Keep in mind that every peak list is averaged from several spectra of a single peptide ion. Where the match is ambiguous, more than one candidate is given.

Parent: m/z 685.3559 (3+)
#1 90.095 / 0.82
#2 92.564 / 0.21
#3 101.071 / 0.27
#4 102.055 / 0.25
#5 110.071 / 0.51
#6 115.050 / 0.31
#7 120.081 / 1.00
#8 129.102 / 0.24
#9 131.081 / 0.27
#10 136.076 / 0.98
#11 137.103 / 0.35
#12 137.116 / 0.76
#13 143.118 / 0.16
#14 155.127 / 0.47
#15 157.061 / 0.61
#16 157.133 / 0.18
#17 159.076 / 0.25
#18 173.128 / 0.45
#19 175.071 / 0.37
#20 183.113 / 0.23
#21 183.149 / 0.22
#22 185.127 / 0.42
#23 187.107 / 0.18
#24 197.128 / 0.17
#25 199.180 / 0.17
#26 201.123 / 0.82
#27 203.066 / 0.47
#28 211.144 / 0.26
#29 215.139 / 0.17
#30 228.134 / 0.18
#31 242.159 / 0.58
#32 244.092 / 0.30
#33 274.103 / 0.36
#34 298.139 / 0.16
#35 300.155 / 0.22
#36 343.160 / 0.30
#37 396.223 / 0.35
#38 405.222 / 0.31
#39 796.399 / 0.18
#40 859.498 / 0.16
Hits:
* SDLSADINEHLIVELYSK[Label:13C(6)15N(2)], 90%
Modified residues: a heavy SILAC label on K18 | Elemental formula: C84[13C]6H144N20[15N]2O32 | Theoretical neutral mass: 2053.0459 Da | Matched intensity: 40% | Bond coverage: 5 of 17 | Source protein: Small ribosomal subunit protein uS4 (rpsD, P0A7V8) | Stretches of unproven order: S1-D2, L3-L11, I12-L15
What each peak is: imm Y (136.076); y1-H2O (137.116); y2 (242.159); imm H (110.071); b2 (203.066); y1 (155.127); a2 (175.071); internal-SAD (274.103); y3 (405.222); internal-DIN (343.160); imm E (102.055); internal-ADI (300.155); y7 (859.498); b3-H2O (298.139)

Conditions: Sample origin: Escherichia coli. MS2 fragmentation method: HCD.